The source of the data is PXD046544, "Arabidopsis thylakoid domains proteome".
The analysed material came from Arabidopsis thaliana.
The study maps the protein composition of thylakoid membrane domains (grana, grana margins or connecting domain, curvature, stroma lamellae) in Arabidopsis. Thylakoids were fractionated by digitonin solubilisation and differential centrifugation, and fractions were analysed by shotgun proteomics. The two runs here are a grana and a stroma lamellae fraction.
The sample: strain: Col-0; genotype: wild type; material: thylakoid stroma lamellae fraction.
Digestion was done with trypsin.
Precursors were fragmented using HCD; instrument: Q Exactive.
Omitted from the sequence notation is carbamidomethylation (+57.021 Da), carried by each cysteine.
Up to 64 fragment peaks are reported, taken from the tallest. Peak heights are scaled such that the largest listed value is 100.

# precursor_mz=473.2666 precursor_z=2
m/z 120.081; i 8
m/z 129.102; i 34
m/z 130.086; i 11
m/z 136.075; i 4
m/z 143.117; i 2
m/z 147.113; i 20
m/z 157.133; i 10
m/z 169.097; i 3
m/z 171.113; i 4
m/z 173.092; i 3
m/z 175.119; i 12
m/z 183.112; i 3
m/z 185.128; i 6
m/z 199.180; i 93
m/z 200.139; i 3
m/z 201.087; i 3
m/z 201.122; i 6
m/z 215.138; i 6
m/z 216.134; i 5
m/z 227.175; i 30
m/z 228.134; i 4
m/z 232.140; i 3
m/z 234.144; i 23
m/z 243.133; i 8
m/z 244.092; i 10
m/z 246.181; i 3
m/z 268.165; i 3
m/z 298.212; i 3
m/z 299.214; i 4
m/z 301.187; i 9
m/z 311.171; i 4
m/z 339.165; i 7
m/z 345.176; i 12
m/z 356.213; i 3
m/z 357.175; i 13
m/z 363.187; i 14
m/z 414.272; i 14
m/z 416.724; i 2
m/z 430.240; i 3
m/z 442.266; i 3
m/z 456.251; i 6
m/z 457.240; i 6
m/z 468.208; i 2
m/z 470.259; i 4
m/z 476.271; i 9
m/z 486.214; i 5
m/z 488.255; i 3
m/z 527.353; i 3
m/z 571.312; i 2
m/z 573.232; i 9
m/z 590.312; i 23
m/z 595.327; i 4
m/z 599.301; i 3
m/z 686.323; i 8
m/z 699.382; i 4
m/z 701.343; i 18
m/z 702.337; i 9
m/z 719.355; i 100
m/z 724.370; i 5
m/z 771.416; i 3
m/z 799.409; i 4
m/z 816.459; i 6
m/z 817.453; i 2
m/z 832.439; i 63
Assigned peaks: 147.113 = y1 +K, 234.144 = y2 +S, 363.187 = y3 +E, 476.271 = y4 +I, 590.312 = y5 +N, 719.355 = y6 +E, 832.439 = y7 +L, 416.724 = y7 2+, 227.175 = b2 +IL, 356.213 = b3 +E, 470.259 = b4 +N, 129.102 = y1-H2O, 130.086 = y1-NH3, 216.134 = y2-H2O, 345.176 = y3-H2O, 701.343 = y6-H2O, 199.180 = a2, 442.266 = a4, 200.139 = internal NI-CO, 215.138 = internal LE-CO, 228.134 = internal NI, 243.133 = internal LE, 244.092 = internal EN, 339.165 = internal LEN-H2O, 357.175 = internal LEN
Hits:
1. ILENIESK, firm
PTMs: none
Elemental formula: C41H72N10O15
Precursor error: +0.8 ppm
Explained intensity: 72%
Bonds covered: 7 of 7
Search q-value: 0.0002
Neutral mass: 944.519 Da
Residues whose order the peaks leave open: none